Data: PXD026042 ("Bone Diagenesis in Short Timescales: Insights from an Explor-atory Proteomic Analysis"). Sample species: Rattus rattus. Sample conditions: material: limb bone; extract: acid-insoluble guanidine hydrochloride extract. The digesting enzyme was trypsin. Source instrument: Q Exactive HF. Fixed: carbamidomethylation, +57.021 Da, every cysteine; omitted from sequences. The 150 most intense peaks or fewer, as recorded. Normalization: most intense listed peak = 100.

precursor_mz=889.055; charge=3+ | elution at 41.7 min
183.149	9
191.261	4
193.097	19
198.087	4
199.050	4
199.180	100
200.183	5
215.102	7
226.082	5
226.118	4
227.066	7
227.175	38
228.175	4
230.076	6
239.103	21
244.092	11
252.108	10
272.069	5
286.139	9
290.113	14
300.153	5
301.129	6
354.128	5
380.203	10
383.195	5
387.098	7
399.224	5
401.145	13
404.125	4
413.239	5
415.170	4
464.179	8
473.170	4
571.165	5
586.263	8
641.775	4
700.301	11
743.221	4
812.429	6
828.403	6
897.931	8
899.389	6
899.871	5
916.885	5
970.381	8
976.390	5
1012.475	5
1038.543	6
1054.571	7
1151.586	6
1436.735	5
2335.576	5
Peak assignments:
- y2 +GY, 239.103
- y3 +D, 354.128
- b2 +LI, 227.175
- b7, 812.429
- b9 +NK, 1054.571
- b13, 1436.735
- b16(2+) +QDD, 897.931
- b18(2+) +ND, 1012.475
- y4-H2O, 464.179
- a2, 199.180
- internal VD, 215.102
- internal DN, 230.076
- internal DQ, 244.092
- internal HN, 252.108
- internal VDA, 286.139
- internal YH, 301.129
- internal HNK, 380.203
- internal PIGD, 383.195
- internal IVDA, 399.224
- internal DCQ, 404.125
- internal YHN, 415.170
- a2+i, 200.183
Peptide call: LIVDAYHNKPIGDQDDNDCQDGY
Confidence: probable, 90%
Calculated mass: 2664.1398 Da | Bonds covered: 8 of 22 | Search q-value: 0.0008 | Protein: Dentin matrix acidic phosphoprotein 1 (Dmp1, P98193) | Position in protein: 467-489 | Measured neutral mass: 2664.143 Da